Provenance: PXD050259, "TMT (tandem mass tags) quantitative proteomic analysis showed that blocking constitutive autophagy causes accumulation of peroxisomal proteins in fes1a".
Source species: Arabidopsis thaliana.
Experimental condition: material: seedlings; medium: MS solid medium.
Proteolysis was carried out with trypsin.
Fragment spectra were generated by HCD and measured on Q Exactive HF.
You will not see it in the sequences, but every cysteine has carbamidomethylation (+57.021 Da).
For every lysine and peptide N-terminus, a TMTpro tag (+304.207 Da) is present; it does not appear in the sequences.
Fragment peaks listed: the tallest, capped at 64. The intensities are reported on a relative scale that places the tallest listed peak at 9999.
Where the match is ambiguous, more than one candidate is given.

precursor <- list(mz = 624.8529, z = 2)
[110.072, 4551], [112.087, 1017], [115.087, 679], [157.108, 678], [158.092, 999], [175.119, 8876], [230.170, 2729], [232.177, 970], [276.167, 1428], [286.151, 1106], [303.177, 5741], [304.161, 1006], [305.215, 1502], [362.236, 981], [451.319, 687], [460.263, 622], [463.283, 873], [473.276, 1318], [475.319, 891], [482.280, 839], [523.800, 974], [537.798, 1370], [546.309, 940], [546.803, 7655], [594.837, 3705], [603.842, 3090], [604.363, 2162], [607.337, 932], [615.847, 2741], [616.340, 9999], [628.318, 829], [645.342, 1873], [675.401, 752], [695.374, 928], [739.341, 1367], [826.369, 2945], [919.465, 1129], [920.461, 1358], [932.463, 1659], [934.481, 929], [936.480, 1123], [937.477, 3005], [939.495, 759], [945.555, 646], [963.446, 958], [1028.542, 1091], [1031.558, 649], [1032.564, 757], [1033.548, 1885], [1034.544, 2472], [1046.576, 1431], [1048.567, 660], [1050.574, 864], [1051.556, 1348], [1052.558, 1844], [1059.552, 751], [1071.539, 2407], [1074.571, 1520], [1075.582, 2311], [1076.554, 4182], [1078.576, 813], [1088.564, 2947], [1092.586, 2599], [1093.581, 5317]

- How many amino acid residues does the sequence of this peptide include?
  Residues: 8.

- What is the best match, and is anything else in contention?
  #1 GIEANRER, 85%
#2 GLEANRER, 10%
Mass alone cannot separate the I and L versions.

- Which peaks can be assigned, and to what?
  * 175.119 = y1
* 304.161 = y2
* 460.263 = y3
* 645.342 = y5
* 362.236 = b1
* 475.319 = b2
* 604.363 = b3
* 675.401 = b4
* 473.276 = b6^2
* 537.798 = b7^2
* 157.108 = y1-18
* 158.092 = y1-17
* 286.151 = y2-18
* 628.318 = y5-17
* 615.847 = prec-18^2
* 616.340 = prec-17^2
* 112.087 = imm. R-17
* 305.215 = intact tag

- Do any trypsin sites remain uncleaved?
  The sequence shows 1: after R6.

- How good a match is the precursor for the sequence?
  +0.4 ppm, based on a calculated m/z of 624.8526.